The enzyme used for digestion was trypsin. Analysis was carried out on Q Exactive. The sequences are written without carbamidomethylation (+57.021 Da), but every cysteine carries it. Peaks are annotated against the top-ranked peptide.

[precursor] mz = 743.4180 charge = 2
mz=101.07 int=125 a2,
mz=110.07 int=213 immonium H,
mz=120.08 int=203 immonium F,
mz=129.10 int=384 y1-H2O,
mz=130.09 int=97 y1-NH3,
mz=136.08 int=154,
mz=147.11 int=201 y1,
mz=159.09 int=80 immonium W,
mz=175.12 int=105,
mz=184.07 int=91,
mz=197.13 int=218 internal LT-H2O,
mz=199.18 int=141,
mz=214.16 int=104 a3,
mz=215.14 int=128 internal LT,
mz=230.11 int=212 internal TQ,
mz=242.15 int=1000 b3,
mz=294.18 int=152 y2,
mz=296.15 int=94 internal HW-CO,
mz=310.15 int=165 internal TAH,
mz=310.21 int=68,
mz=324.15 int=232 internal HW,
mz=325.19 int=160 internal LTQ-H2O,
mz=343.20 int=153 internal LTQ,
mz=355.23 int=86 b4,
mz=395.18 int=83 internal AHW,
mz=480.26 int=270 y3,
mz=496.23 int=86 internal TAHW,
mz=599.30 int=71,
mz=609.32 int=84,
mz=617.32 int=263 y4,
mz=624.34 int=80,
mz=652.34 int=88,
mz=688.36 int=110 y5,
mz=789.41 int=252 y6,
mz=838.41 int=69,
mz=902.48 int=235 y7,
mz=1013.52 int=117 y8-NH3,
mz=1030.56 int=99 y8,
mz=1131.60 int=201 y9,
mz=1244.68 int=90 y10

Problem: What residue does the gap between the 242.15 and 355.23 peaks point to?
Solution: Difference 113.08, in line with leucine or isoleucine (L/I) (residue mass 113.08).

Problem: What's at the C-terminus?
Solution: It is lysine (K).

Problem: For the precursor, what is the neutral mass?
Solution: 1484.821 Da. Working: subtract the proton mass 1.00728 from the m/z, then multiply by 2.

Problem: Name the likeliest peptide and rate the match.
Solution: GAILTQLTAHWFK
ID confidence: 99%

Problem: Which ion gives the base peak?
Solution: The ion at m/z 242.15 is b3, corresponding to the first 3 residues (GAI), charge 1+.